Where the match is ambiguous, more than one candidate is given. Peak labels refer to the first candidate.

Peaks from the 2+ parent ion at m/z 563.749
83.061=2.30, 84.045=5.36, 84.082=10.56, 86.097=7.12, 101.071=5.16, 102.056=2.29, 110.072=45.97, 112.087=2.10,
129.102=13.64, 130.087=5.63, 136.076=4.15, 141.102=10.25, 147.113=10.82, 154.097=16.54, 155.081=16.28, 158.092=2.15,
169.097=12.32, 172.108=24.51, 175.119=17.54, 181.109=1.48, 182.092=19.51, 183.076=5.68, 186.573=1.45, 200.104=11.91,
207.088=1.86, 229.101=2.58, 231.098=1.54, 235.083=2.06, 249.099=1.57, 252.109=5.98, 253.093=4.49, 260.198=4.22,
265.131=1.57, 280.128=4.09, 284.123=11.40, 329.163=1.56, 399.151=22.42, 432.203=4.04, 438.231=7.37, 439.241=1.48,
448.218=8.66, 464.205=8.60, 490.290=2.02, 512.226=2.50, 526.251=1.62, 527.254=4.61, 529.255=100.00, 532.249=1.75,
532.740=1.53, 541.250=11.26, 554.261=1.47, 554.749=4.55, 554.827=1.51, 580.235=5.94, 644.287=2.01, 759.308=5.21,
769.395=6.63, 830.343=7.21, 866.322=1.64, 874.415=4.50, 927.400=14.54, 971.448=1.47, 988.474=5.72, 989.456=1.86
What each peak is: 175.119 (y1 +R), 432.203 (y3 +PC[Carbamidomethyl]), 529.255 (y4 +P), 644.287 (y5 +D), 759.308 (y6 +D), 830.343 (y7 +A), 927.400 (y8 +P), 464.205 (y8(2+)), 200.104 (b2 +QA), 158.092 (y1-17), 512.226 (y4-17), 182.092 (b2-18), 183.076 (b2-17), 280.128 (b3-17), 580.235 (b6-18), 101.071 (a1), 172.108 (a2), 554.749 (parent-18(2+)), 141.102 (int(AP-28)), 169.097 (int(AP)), 284.123 (int(PAD)), 399.151 (int(PADD)), 84.045 (immonium Q-17), 112.087 (immonium R-17)
Candidate: QAPADDPPC[Carbamidomethyl]R
ID confidence: almost certain
Modified residues: carbamidomethylation on C9
Calculated mass: 1125.4873 Da
From protein: Non-ribosomal peptide synthase (MXAN_4595, Q1D3L0)
Protein's organism: Myxococcus xanthus

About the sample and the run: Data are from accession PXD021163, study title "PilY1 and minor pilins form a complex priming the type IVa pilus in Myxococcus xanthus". Source species: Myxococcus xanthus DK 1622. Conditions of this sample: strain: DK1622 derivative. Digestion enzyme: trypsin. The data come from Q Exactive.